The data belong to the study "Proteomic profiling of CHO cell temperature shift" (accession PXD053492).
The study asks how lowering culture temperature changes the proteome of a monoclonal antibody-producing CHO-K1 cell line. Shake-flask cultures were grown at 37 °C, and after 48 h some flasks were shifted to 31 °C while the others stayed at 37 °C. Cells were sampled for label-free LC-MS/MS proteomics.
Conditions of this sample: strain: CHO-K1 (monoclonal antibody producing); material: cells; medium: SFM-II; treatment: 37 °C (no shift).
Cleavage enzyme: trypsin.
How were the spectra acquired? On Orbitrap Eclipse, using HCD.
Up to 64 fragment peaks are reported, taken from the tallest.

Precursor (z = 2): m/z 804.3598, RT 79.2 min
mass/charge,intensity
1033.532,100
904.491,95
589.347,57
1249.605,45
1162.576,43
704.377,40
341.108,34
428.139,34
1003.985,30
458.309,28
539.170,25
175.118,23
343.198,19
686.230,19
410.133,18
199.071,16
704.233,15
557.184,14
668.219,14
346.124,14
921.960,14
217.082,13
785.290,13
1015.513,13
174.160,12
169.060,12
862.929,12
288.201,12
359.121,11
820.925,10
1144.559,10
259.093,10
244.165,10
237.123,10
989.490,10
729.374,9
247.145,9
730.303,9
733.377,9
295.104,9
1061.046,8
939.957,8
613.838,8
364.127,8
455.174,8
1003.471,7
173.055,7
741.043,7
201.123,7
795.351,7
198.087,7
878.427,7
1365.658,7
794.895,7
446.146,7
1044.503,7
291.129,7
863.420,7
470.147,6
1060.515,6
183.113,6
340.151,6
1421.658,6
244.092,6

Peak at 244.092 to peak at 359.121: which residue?
The separation is 115.029, consistent with aspartate (D) at residue mass 115.027.

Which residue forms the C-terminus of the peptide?
Arginine, i.e. R.

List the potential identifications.
EGGDSEEVTDMGLIR
How sure: 99%

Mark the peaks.
y9 = 1033.532; y8 = 904.491; y5 = 589.347; y11 = 1249.605; y10 = 1162.576; y6 = 704.377; b4-H2O = 341.108; b5-H2O = 428.139; y4 = 458.309; y1 = 175.118; b7-H2O = 686.230; internal SE-H2O = 199.071; b7 = 704.233; b6-H2O = 557.184; internal SEE = 346.124; internal SE = 217.082; b8-H2O = 785.290; y9-H2O = 1015.513; b2-H2O = 169.060; y2 = 288.201; b4 = 359.121; y10-H2O = 1144.559; internal EE = 259.093; internal GD = 173.055; internal VT = 201.123; parent-H2O++ = 795.351; b5 = 446.146; internal VT-H2O = 183.113; y13 = 1421.658; b3 = 244.092

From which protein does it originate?
Protein AHNAK2 isoform X2 (Ahnak2, A0A9J7FZR3), residues 526 to 540; it is shared, with other genes numbering 1.

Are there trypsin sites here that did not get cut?
Zero missed sites.

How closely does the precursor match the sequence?
A theoretical m/z of 804.3645 puts the error at -5.9 ppm.